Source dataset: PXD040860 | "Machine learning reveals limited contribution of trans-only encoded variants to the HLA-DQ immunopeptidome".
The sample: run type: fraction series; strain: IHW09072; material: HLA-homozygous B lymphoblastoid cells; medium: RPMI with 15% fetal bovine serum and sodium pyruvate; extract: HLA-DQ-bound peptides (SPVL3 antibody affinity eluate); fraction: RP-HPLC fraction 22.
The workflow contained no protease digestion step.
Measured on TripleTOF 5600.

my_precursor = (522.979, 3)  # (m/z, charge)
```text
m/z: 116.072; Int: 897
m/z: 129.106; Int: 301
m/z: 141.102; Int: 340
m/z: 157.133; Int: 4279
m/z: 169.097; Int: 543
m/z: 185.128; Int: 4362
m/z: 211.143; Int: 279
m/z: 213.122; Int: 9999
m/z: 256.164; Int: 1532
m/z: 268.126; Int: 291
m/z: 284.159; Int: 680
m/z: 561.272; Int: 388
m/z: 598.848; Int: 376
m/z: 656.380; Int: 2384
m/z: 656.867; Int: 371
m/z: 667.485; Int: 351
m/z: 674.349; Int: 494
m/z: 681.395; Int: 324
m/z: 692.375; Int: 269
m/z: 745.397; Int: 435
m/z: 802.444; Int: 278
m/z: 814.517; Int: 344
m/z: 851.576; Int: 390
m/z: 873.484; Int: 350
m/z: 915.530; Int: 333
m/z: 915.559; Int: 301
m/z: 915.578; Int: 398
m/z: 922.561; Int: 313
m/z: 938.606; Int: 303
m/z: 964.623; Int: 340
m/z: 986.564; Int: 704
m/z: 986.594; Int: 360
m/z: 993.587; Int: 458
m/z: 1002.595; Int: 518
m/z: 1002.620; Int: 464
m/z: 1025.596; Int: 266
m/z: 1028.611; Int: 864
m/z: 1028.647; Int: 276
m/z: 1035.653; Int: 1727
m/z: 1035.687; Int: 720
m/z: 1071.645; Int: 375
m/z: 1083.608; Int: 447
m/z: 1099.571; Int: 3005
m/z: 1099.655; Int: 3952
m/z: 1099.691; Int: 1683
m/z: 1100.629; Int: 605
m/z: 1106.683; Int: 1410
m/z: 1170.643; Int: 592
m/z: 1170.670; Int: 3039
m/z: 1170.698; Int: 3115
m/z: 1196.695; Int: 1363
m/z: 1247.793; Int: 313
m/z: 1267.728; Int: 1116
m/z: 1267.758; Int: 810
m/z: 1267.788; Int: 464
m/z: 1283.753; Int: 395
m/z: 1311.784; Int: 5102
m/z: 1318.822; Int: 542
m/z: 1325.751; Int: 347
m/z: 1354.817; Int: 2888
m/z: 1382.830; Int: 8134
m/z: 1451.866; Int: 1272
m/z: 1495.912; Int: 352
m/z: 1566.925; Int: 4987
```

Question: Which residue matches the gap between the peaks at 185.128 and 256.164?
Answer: Taking the difference yields 71.036, in agreement with alanine (A), residue mass 71.037.

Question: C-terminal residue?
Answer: Proline, i.e. P.

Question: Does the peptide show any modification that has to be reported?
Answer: Yes, the following: oxidation on M7.

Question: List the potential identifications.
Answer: ALAPSTM[+15.9949]KIKIIAPP
P(correct): 99%

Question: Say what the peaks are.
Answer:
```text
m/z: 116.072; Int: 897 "y1"
m/z: 129.106; Int: 301 "none"
m/z: 141.102; Int: 340 "internal AP-CO"
m/z: 157.133; Int: 4279 "a2"
m/z: 169.097; Int: 543 "internal AP"
m/z: 185.128; Int: 4362 "b2"
m/z: 211.143; Int: 279 "none"
m/z: 213.122; Int: 9999 "y2"
m/z: 256.164; Int: 1532 "b3"
m/z: 268.126; Int: 291 "none"
m/z: 284.159; Int: 680 "y3"
m/z: 561.272; Int: 388 "internal PSTM[+15.9949]K"
m/z: 598.848; Int: 376 "y11-H2O^2+"
m/z: 656.380; Int: 2384 "y12^2+"
m/z: 656.867; Int: 371 "none"
m/z: 667.485; Int: 351 "none"
m/z: 674.349; Int: 494 "none"
m/z: 681.395; Int: 324 "none"
m/z: 692.375; Int: 269 "none"
m/z: 745.397; Int: 435 "none"
m/z: 802.444; Int: 278 "none"
m/z: 814.517; Int: 344 "none"
m/z: 851.576; Int: 390 "none"
m/z: 873.484; Int: 350 "none"
m/z: 915.530; Int: 333 "none"
m/z: 915.559; Int: 301 "none"
m/z: 915.578; Int: 398 "none"
m/z: 922.561; Int: 313 "none"
m/z: 938.606; Int: 303 "none"
m/z: 964.623; Int: 340 "none"
m/z: 986.564; Int: 704 "none"
m/z: 986.594; Int: 360 "none"
m/z: 993.587; Int: 458 "none"
m/z: 1002.595; Int: 518 "none"
m/z: 1002.620; Int: 464 "none"
m/z: 1025.596; Int: 266 "none"
m/z: 1028.611; Int: 864 "none"
m/z: 1028.647; Int: 276 "none"
m/z: 1035.653; Int: 1727 "none"
m/z: 1035.687; Int: 720 "none"
m/z: 1071.645; Int: 375 "none"
m/z: 1083.608; Int: 447 "none"
m/z: 1099.571; Int: 3005 "none"
m/z: 1099.655; Int: 3952 "none"
m/z: 1099.691; Int: 1683 "none"
m/z: 1100.629; Int: 605 "none"
m/z: 1106.683; Int: 1410 "none"
m/z: 1170.643; Int: 592 "none"
m/z: 1170.670; Int: 3039 "none"
m/z: 1170.698; Int: 3115 "b11"
m/z: 1196.695; Int: 1363 "y11-H2O"
m/z: 1247.793; Int: 313 "none"
m/z: 1267.728; Int: 1116 "none"
m/z: 1267.758; Int: 810 "none"
m/z: 1267.788; Int: 464 "none"
m/z: 1283.753; Int: 395 "b12"
m/z: 1311.784; Int: 5102 "y12"
m/z: 1318.822; Int: 542 "none"
m/z: 1325.751; Int: 347 "none"
m/z: 1354.817; Int: 2888 "b13"
m/z: 1382.830; Int: 8134 "y13"
m/z: 1451.866; Int: 1272 "b14"
m/z: 1495.912; Int: 352 "y14"
m/z: 1566.925; Int: 4987 "prec"
```

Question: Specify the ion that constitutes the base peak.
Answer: m/z 213.122 = y2; the last 2 residues (PP), charge 1+.

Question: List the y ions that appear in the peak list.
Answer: y1, y2, y3, y12, y13 and y14.